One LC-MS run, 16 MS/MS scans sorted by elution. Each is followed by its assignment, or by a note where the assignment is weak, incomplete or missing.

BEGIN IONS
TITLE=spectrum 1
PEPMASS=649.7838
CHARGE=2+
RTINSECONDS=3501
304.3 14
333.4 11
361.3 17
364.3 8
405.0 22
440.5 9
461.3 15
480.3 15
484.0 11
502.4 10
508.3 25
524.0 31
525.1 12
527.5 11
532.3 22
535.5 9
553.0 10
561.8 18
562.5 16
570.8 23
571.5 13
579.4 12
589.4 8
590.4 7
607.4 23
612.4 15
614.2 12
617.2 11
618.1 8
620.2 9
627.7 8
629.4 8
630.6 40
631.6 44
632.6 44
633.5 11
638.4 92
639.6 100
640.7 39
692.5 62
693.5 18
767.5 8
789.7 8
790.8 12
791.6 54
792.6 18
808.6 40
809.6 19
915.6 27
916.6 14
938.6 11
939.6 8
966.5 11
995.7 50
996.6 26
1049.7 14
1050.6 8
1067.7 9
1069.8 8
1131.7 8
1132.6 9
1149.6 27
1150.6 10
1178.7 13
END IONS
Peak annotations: y3 +TGR = 333.4, y4 +Q = 461.3, y5 +A = 532.3, y6 +C[Carbamidomethyl] = 692.5, y7 +V = 791.6, y8 +F = 938.6, y9 +G = 995.7, b2 +C[Propionamide]E = 304.3, b3 +G = 361.3, b4 +F = 508.3, b5 +V = 607.4, b6 +C[Carbamidomethyl] = 767.5, b8 +AQ = 966.5, b9 +T = 1067.7, b5-H2O = 589.4, a4 = 480.3, y6 iso1 = 693.5, y7 iso1 = 792.6, y8 iso1 = 939.6, y9 iso1 = 996.6
Putative peptide: C[Propionamide]EGFVC[Carbamidomethyl]AQTGR (fairly high)
Calculated mass: 1297.5543 Da; Precursor error: -1.0 ppm; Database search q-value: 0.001; Protein match: Complement component C8 beta chain (C8B, P07358); Residues: 122-132; Species: Homo sapiens; Precursor neutral mass: 1297.553 Da

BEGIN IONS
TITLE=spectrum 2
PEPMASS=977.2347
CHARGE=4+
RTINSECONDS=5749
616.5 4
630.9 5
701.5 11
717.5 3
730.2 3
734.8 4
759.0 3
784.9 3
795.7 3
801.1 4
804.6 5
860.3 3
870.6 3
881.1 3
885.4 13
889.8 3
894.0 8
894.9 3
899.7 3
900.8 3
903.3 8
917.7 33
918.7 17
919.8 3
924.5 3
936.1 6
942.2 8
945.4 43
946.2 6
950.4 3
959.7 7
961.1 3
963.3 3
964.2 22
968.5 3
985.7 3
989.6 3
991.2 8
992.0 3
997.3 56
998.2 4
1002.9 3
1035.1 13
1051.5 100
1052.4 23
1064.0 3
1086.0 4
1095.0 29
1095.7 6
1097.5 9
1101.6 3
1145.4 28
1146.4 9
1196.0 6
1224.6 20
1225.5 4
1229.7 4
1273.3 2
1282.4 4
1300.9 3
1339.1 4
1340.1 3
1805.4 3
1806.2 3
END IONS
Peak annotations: y10 = 989.6, y13 +PLT = 1300.9, y18(2+) = 945.4, y20(2+) +PD = 1051.5, y20(3+) = 701.5, y21(2+) +S = 1095.0, y22(2+) +T = 1145.4, y24(2+) +GT = 1224.6, y29(3+) = 997.3, y32(3+) +TSL = 1097.5, b6 = 616.5, b7 +T = 717.5, b8 +S = 804.6, b9 +L = 917.7, b11 +PS = 1101.6, b9 iso1 = 918.7
Putative peptide: KTAESVTSLPSQNNGTTSPDPFESQ[Deamidated]PLTVASSKPSSAR at M+1 (fairly high)
Calculated mass: 3903.8974 Da; Protein match: Epsin-2 (EPN2, O95208); Residues: 469-506; Species: Homo sapiens; Precursor neutral mass: 3904.910 Da (M+1 peak)

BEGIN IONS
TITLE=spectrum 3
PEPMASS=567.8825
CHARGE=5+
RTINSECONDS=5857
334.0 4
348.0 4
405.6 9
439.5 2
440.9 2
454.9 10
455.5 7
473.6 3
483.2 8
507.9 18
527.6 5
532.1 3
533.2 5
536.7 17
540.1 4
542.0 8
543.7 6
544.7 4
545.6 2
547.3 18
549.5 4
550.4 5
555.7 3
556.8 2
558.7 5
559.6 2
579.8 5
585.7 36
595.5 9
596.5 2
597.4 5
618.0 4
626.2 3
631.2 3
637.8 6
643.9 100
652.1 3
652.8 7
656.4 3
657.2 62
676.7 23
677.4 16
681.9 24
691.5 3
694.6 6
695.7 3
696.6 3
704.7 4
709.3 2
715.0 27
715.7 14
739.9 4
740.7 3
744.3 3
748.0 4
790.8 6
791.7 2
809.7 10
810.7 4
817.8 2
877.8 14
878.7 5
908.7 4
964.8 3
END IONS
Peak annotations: b5 = 595.5, b6 +V = 694.6, b7 +D = 809.7, b7(2+) = 405.6, b8 +V = 908.7, b8(2+) = 454.9, b6-NH3 = 677.4, y16(3+) or b6-H2O = 676.7, b12(2+) or y17(3+) = 715.0, b5 iso1 = 596.5, b7 iso1 = 810.7
Putative peptide: LVRPEVDVM[Carbamidomethyl]C[Carbamidomethyl]TAFHDNEETFLKK (very low); else LVRPEVDVMC[Carbamidomethyl]TAFHDNEE[Carbamidomethyl]TFLKK (very low); else LVRPEVDVMC[Carbamidomethyl]TAFHDNE[Carbamidomethyl]ETFLKK (very low)
Precursor neutral mass: 2834.376 Da

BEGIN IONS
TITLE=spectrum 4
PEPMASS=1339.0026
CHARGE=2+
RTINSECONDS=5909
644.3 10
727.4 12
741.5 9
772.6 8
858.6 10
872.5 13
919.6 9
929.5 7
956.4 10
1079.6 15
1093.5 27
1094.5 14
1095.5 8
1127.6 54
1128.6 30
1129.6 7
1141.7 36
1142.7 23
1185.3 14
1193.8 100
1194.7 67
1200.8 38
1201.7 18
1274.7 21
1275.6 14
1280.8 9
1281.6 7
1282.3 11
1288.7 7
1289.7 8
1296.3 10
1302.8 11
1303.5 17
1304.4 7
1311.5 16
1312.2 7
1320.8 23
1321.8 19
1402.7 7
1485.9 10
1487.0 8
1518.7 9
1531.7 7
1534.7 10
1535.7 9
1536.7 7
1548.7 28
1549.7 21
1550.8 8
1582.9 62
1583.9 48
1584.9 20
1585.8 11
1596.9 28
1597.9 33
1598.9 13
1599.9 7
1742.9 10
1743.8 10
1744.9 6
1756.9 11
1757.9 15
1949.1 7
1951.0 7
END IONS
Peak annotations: none
Putative peptide: unidentified
Precursor neutral mass: 2675.991 Da

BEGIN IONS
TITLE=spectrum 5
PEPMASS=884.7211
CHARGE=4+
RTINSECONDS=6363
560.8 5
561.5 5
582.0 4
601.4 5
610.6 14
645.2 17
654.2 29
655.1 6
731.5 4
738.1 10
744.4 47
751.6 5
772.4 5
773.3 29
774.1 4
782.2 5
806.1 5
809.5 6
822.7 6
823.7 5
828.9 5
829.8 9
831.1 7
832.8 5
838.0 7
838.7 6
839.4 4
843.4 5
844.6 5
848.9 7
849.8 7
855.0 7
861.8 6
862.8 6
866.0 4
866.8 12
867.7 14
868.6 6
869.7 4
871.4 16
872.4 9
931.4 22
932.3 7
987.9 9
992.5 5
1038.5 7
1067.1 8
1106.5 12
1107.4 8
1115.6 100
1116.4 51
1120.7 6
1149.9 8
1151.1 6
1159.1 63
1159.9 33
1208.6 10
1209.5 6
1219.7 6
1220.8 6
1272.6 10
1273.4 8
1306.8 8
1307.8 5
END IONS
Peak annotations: y19(2+) = 931.4, y22(2+) +GTL = 1067.1, y23(3+) +P = 744.4, y24(3+) +S = 773.3, y25(2+) +V = 1208.6, y27(2+) +GA = 1272.6, b10 = 992.5, b12 +GA = 1120.7, b13 +V = 1219.7, b18(2+) = 838.0, b13(2+) or y12(2+) = 610.6, b14(2+) or y13(2+) = 654.2, y26(3+) or b18-NH3(2+) = 829.8, y20(2+) or b21(2+) = 987.9, y23(2+) or b24(2+) = 1115.6, y24(2+) or b25(2+) = 1159.1, b29(2+) or b14 = 1306.8
Putative peptide: AHSSPASLQLGAVSPGTLTPTGVVSGPAATPTAQ[Deamidated]HLR (medium)
Precursor neutral mass: 3534.855 Da

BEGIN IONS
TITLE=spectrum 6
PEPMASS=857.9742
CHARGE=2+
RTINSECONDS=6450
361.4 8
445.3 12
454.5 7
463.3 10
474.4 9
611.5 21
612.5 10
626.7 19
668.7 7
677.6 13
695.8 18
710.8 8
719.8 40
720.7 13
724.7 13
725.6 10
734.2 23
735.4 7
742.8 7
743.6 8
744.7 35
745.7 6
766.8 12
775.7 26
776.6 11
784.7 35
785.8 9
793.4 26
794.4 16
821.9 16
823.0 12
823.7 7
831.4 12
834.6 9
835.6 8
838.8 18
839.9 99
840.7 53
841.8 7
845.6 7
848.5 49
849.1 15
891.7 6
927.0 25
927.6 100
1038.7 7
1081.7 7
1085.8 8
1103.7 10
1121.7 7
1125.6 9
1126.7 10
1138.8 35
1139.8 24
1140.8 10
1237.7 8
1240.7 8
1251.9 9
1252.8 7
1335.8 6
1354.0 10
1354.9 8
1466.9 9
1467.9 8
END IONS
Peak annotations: y3 +LTK = 361.4, y4 +L = 474.4, y5 +H = 611.5, y6 +I = 724.7, y9 +NDK = 1081.7, y10 +G = 1138.8, y11 +L = 1251.9, y11(2+) = 626.7, y12(2+) +W = 719.8, y13(2+) +F = 793.4, b3 +EFW = 463.3, b9 = 1103.7, b10 +H = 1240.7, b11 +L = 1354.0, b11(2+) = 677.6, b12 +L = 1466.9, b12(2+) = 734.2, b13(2+) +T = 784.7, y10-NH3 = 1121.7, b3-H2O = 445.3, b7-NH3 = 845.6, b9-H2O = 1085.8, b11-H2O = 1335.8, y7-H2O or a7 = 834.6, precursor-H2O(2+) = 848.5, y5 iso1 = 612.5, y10 iso1 = 1139.8, y11 iso1 = 1252.8, b11 iso1 = 1354.9, b12 iso1 = 1467.9
Putative peptide: EFWLGNDKIHLLTK at M+1 (high)
Calculated mass: 1712.9250 Da; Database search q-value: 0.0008; Protein match: Fibroleukin (FGL2, Q14314); Residues: 281-294; Species: Homo sapiens; Precursor neutral mass: 1713.934 Da (M+1 peak)

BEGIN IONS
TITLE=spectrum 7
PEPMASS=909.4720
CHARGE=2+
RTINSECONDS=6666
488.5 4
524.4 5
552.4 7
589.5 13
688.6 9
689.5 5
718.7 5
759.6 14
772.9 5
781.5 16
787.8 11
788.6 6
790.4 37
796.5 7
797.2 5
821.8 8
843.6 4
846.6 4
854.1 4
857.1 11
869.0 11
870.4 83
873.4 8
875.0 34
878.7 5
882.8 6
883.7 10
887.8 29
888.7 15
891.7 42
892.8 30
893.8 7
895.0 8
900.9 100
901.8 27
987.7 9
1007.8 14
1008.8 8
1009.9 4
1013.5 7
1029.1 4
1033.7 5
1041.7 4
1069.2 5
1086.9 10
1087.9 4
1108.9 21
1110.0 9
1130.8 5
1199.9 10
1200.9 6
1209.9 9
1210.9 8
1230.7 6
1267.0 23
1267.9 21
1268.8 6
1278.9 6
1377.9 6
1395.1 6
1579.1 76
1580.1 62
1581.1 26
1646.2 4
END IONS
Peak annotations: y4 = 488.5, y5 +T = 589.5, y6 +V = 688.6, y7 +A = 759.6, y9 +TF = 1007.8, y10 +T = 1108.9, y11 +T = 1209.9, y12 +G = 1267.0, y13 +Q = 1395.1, y15 +PS = 1579.1, y15(2+) = 790.4, b5 = 552.4, b11 = 1130.8, y13-NH3 = 1377.9, b10-H2O = 1041.7, a5 = 524.4, precursor-H2O(2+) = 900.9, y6 iso1 = 689.5, y9 iso1 = 1008.8, y10 iso1 = 1110.0, y11 iso1 = 1210.9, y12 iso1 = 1267.9, y15 iso1 = 1580.1
Putative peptide: QE[Dehydrated]PSQGTTTFAVTSILR (medium); else QEPS[Dehydrated]QGTTTFAVTSILR (very low)
Protein match: Immunoglobulin heavy constant alpha 1 (IGHA1, P01876); Residues: 283-299; Species: Homo sapiens; Precursor neutral mass: 1816.929 Da

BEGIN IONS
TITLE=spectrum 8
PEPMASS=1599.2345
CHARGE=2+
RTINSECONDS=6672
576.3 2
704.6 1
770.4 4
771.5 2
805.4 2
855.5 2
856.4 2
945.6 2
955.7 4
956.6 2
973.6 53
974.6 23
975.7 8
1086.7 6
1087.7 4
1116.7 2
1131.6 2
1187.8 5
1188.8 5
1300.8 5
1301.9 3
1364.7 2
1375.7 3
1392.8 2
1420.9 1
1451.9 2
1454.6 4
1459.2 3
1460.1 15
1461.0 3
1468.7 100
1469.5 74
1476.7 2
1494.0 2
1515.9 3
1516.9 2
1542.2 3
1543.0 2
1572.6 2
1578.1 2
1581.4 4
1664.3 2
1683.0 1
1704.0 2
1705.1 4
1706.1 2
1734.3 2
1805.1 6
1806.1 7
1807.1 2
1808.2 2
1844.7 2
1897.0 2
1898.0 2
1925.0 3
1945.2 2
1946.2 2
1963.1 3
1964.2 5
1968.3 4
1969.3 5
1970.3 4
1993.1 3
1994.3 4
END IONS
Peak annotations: y9 = 973.6, y10 +L = 1086.7, y11 +T = 1187.8, y12 +L = 1300.8, y14 +SQ[Deamidated] = 1516.9, y16 +TS = 1705.1, y28(2+) = 1468.7, b11 = 1116.7, b13 +LY = 1392.8, y9-H2O = 955.7, y28-H2O(2+) = 1460.1, b13-NH3 = 1375.7, b19-H2O = 1993.1, y9 iso1 = 974.6, y10 iso1 = 1087.7, y11 iso1 = 1188.8, y12 iso1 = 1301.9, y16 iso1 = 1706.1, b19-H2O iso1 = 1994.3
Putative peptide: NFPPSQDASGDLYTTSSQ[Deamidated]LTLPATQC[Carbamidomethyl]PDGK (low); else NFPPSQ[Deamidated]DASGDLYTTSSQLTLPATQC[Carbamidomethyl]PDGK (very low)
Precursor neutral mass: 3196.454 Da

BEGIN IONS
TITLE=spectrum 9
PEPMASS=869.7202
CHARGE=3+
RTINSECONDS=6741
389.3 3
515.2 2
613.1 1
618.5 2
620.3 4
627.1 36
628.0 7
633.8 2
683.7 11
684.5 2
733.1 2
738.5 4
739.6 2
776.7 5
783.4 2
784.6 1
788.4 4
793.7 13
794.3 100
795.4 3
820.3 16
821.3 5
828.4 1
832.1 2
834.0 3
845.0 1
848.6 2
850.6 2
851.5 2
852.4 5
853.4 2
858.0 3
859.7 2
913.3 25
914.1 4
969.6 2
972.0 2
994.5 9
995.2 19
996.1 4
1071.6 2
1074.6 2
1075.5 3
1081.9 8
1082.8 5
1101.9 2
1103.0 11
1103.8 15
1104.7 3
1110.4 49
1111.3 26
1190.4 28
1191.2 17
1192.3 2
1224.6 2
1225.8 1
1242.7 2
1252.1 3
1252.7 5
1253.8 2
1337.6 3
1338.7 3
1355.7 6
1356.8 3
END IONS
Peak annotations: y6 = 738.5, y11 = 1252.7, y11(2+) = 627.1, y12(2+) +L = 683.7, y14(2+) +SV = 776.7, y15(2+) +S = 820.3, y17(2+) +SV = 913.3, y18(2+) +Y = 994.5, y19(2+) +C[Carbamidomethyl] = 1074.6, y20(2+) +G = 1103.0, y21(2+) +C[Propionamide] = 1190.4, b5 = 620.3, b6 +Y = 783.4, b11 = 1242.7, b12 +L = 1355.7, b7-H2O = 852.4, b11-H2O = 1224.6, y6 iso1 = 739.6, b6 iso1 = 784.6, b7-H2O iso1 = 853.4, b11-H2O iso1 = 1225.8, y11 iso1 = 1253.8, b12 iso1 = 1356.8
Putative peptide: DLC[Propionamide]GC[Carbamidomethyl]YSVSSVLPGC[Carbamidomethyl]AEPWNHGK (fairly high)
Calculated mass: 2606.1352 Da; Precursor error: +1.4 ppm; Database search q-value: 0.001; Protein match: Immunoglobulin heavy constant alpha 1 (IGHA1, P01876); Residues: 178-200; Species: Homo sapiens; Precursor neutral mass: 2606.139 Da

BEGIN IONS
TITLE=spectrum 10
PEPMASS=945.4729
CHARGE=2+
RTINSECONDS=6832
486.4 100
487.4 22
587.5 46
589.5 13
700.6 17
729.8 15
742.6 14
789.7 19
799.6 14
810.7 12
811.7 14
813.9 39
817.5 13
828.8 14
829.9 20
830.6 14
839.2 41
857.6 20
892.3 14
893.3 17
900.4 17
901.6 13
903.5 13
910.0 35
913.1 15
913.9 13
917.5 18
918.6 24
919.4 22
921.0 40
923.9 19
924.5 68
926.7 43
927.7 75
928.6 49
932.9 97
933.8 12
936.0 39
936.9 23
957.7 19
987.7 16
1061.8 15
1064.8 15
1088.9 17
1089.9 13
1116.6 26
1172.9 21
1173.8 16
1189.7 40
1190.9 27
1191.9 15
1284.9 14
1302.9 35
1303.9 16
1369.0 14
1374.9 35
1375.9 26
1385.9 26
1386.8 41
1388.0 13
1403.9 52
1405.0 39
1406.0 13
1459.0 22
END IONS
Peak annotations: y4 = 486.4, y5 +T = 587.5, y6 +L = 700.6, y7 +Q = 828.8, y8 +E = 957.7, y9 +M = 1088.9, y10 +T = 1189.7, y12 +GQ = 1374.9, b13-H2O = 1386.8, y4 iso1 = 487.4, y9 iso1 = 1089.9, y10 iso1 = 1190.9, y12 iso1 = 1375.9, b13-H2O iso1 = 1388.0
Putative peptide: VIGN[Deamidated]MGQTMEQLTPELK (low); else VIGNMGQ[Deamidated]TMEQLTPELK (low); else VIGNMGQTMEQLTPELK at M+1 (very low)
Protein match: Apolipoprotein B-100 (APOB, P04114); Residues: 491-507; Species: Homo sapiens; Precursor neutral mass: 1888.931 Da

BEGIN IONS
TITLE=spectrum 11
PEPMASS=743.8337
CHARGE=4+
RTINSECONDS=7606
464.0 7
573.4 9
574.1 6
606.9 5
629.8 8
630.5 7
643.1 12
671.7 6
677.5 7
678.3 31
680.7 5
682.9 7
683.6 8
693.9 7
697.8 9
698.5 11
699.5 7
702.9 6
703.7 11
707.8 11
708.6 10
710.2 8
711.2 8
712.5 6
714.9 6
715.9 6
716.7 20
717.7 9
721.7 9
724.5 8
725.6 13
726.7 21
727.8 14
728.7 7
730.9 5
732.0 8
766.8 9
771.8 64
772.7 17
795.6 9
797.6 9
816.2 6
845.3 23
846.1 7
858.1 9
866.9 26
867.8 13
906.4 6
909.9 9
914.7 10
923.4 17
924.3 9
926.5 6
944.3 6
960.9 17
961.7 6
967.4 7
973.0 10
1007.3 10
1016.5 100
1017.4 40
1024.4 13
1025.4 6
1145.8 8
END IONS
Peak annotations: y6 = 724.5, y7 +A = 795.6, y11 = 1145.8, y11(2+) = 573.4, y15(2+) = 771.8, y16(2+) +M[Oxidation] = 845.3, y17(2+) +E = 909.9, y19(2+) +ND = 1024.4, b8 = 926.5, b11(2+) +NDE = 643.1, b15(2+) = 858.1, b16(2+) +L = 914.7, y13-H2O(2+) = 678.3
Putative peptide: SHC[Carbamidomethyl]IAEVENDEM[Oxidation]PADLPS[Dehydrated]LAADFVESK (very low)
Precursor neutral mass: 2971.306 Da

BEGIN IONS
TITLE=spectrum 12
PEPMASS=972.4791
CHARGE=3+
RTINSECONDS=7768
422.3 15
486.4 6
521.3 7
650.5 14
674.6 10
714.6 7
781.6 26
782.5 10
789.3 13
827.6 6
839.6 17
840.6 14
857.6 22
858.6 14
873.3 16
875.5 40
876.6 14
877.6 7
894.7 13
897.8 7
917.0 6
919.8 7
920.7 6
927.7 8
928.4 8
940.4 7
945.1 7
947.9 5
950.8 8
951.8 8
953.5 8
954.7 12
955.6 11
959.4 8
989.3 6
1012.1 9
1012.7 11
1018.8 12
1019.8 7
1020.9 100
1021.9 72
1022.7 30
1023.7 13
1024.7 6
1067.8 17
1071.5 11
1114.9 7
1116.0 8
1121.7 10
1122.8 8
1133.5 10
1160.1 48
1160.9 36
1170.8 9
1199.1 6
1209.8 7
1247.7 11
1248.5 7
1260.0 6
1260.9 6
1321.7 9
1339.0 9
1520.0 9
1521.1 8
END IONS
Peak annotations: y3 +M[Oxidation]QK = 422.3, y4 +V = 521.3, y5 +E = 650.5, y6 +M = 781.6, y7 +L = 894.7, y10 +VGA = 1121.7, y15(2+) = 789.3, y17(2+) +PA = 873.3, y20(2+) +PPT = 1020.9, y21(2+) +T = 1071.5, y22(2+) +S = 1114.9, b9 = 875.5, b14 = 1339.0, b19(2+) = 897.8, b23(2+) = 1067.8, b24(2+) +M = 1133.5, b9-H2O = 857.6, b10-H2O = 954.7, y6 iso1 = 782.5, b9-H2O iso1 = 858.6, b9 iso1 = 876.6, y10 iso1 = 1122.8
Putative peptide: SVADGQESTPPTPAPTSGIVGALMEVM[Oxidation]QK at M+1 (fairly high)
Calculated mass: 2913.4100 Da; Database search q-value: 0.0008; Protein match: Actin nucleation-promoting factor WASL (WASL, O00401); Residues: 449-477; Species: Homo sapiens; Precursor neutral mass: 2914.415 Da (M+1 peak)

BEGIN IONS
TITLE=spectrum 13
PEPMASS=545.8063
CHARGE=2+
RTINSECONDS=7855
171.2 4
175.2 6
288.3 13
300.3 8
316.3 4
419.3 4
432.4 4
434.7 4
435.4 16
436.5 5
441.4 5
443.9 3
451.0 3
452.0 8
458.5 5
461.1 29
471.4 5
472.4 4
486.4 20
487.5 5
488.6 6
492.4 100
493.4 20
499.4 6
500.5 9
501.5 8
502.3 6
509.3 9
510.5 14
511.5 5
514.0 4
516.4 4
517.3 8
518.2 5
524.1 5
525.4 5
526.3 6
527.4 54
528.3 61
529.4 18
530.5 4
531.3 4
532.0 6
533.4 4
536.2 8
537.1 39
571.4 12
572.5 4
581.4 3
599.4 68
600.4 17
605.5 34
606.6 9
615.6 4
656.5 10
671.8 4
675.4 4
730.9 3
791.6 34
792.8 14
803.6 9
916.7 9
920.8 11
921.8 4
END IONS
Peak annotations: none
Putative peptide: none found
Precursor neutral mass: 1089.598 Da

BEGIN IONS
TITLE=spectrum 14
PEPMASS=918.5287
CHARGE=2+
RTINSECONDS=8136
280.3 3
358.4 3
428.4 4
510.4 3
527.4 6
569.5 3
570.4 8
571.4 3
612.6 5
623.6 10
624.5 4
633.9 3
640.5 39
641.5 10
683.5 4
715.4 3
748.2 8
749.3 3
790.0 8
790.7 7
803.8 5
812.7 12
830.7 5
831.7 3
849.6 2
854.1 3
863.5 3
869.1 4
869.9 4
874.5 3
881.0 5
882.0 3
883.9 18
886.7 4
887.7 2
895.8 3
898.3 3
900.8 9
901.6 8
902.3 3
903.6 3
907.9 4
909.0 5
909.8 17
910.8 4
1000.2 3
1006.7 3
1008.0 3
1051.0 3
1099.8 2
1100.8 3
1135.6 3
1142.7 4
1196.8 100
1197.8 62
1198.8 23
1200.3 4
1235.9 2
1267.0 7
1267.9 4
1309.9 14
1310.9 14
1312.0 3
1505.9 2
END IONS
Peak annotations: y4 = 570.4, y5 +L = 683.5, y9 = 1099.8, y10 +P = 1196.8, y11 +L = 1309.9, y12(2+) +K[Carbamidomethyl] = 748.2, y13(2+) +E = 812.7, y14(2+) +L = 869.1, b4 = 527.4, b5 +L = 640.5, b9 = 1006.7, b11 +FL = 1267.0, b4-NH3 = 510.4, b5-NH3 = 623.6, a5 = 612.6, precursor-H2O(2+) = 909.8, y4 iso1 = 571.4, b5-NH3 iso1 = 624.5, b5 iso1 = 641.5, y10 iso1 = 1197.8, b11 iso1 = 1267.9, y11 iso1 = 1310.9
Putative peptide: VLEK[Carbamidomethyl]LPGLVFLYMEK (low); else VLE[Carbamidomethyl]KLPGLVFLYMEK (very low)
Protein match: Prolargin (PRELP, P51888); Residues: 145-159; Species: Homo sapiens; Precursor neutral mass: 1835.043 Da

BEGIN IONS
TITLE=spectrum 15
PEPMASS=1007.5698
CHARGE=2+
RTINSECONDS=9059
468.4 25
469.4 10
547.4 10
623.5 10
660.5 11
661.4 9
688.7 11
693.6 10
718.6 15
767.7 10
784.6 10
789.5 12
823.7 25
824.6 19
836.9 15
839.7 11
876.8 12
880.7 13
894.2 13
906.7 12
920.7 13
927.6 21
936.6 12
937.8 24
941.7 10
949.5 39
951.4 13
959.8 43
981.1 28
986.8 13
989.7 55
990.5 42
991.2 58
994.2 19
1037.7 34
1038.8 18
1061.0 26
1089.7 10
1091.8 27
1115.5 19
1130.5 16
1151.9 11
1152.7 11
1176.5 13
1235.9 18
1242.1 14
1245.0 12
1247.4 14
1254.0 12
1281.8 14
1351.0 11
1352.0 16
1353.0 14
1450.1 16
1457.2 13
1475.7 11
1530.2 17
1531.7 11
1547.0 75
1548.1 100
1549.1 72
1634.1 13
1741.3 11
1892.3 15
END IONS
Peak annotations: y4 = 547.4, y5 +L = 660.5, y6 +Y = 823.7, y7 +L = 936.6, y8 +T = 1037.7, y11 +SLL = 1351.0, y13 +PV = 1547.0, y17(2+) = 951.4, b5 = 468.4, b10-H2O = 959.8, y12 or b14-H2O = 1450.1, b5 iso1 = 469.4, y8 iso1 = 1038.8
Putative peptide: LPSGLPVSLLTLYLD[Carbamidomethyl]NNK (low)
Precursor neutral mass: 2013.125 Da

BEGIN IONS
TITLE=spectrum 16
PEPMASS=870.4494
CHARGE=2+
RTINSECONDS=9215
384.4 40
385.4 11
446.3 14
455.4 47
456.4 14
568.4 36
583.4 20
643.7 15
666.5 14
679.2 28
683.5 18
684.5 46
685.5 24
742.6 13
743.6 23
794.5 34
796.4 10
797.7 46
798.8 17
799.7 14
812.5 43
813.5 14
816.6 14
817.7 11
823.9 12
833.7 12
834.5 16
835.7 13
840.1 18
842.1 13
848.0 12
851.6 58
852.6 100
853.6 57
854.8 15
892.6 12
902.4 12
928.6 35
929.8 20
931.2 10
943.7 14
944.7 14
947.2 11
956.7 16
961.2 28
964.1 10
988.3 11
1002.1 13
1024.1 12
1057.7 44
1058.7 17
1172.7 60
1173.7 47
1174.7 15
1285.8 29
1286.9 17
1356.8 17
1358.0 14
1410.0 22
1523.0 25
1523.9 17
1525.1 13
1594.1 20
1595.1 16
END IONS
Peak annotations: y4 = 446.3, y5 +H = 583.4, y6 +T = 684.5, y7 +L = 797.7, y8 +M = 928.6, y9 +E = 1057.7, y10 +D = 1172.7, y11 +L = 1285.8, y11(2+) = 643.7, y12 +A = 1356.8, y12(2+) = 679.2, y13(2+) +E = 743.6, b3 +[Formyl]-LLE = 384.4, b4 +A = 455.4, b5 +L = 568.4, b6 +D = 683.5, b7 +E = 812.5, b8 +M = 943.7, b12 = 1410.0, b14 +IA = 1594.1, b7-H2O = 794.5, y6-H2O or b6-NH3 = 666.5, b3 iso1 = 385.4, b4 iso1 = 456.4, y6 iso1 = 685.5, y7 iso1 = 798.8, b7 iso1 = 813.5, y8 iso1 = 929.8, y9 iso1 = 1058.7, y10 iso1 = 1173.7, y11 iso1 = 1286.9, y12 iso1 = 1358.0, b14 iso1 = 1595.1
Putative peptide: [Formyl]-LLEALDEMLTHDIAK (fairly high)
Calculated mass: 1738.8811 Da; Precursor error: +1.8 ppm; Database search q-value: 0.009; Protein match: EH domain-containing protein 2 (EHD2, Q9NZN4); Residues: 378-392; Species: Homo sapiens; Precursor neutral mass: 1738.884 Da

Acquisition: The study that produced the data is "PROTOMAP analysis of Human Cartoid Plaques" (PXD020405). The analysed material came from Homo sapiens. Protein cleavage by trypsin. Fragmented by CID. Fragment m/z values are accurate only to about 0.5.